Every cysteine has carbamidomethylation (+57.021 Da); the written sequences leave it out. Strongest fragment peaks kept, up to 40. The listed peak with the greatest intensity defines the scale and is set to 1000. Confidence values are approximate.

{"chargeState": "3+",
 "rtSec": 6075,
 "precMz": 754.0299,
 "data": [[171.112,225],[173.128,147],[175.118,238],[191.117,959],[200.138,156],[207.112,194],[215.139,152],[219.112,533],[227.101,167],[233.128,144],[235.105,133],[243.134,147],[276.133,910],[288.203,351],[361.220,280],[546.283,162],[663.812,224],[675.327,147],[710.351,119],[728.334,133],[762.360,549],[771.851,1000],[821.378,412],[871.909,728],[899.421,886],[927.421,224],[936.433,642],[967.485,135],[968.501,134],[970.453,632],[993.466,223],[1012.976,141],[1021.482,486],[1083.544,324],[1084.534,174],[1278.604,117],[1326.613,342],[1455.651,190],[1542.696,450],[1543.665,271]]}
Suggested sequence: AFGLETVSENELAHSEEELR
Posterior probability: 99%
PTMs: none
Formula: C96H150N26O37
Bonds covered: 16 of 19
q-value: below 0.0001
From protein: Transporter or sensor (BATR1942_02405, A0ABM5LUU9)
Taxon: Bacillus atrophaeus
Order taken from the database: A1-F2, N10-E11
Assigned peaks: 175.12 [y1]; 288.20 [y2]; 546.28 [y4]; 675.33 [y5]; 762.36 [y6]; 899.42 [y7]; 970.45 [y8]; 1083.54 [y9]; 1326.61 [y11]; 663.81 [y11^2+]; 1455.65 [y12]; 728.33 [y12^2+]; 1542.70 [y13]; 771.85 [y13^2+]; 821.38 [y14^2+]; 871.91 [y15^2+]; 936.43 [y16^2+]; 1021.48 [y18^2+]; 219.11 [b2]; 276.13 [b3]; 927.42 [y16-H2O^2+]; 1012.98 [y18-NH3^2+]; 191.12 [a2]; 171.11 [int GL]; 215.14 [int LE-CO]; 243.13 [int LE]

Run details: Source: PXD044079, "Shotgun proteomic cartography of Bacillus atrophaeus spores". Sample origin: Bacillus atrophaeus ATCC 9372. Experimental condition: strain: ATCC 9372; material: spores; extract: SDS-PAGE single band, trypsin digest. Proteins were proteolysed with trypsin. MS/MS acquired on Q Exactive HF.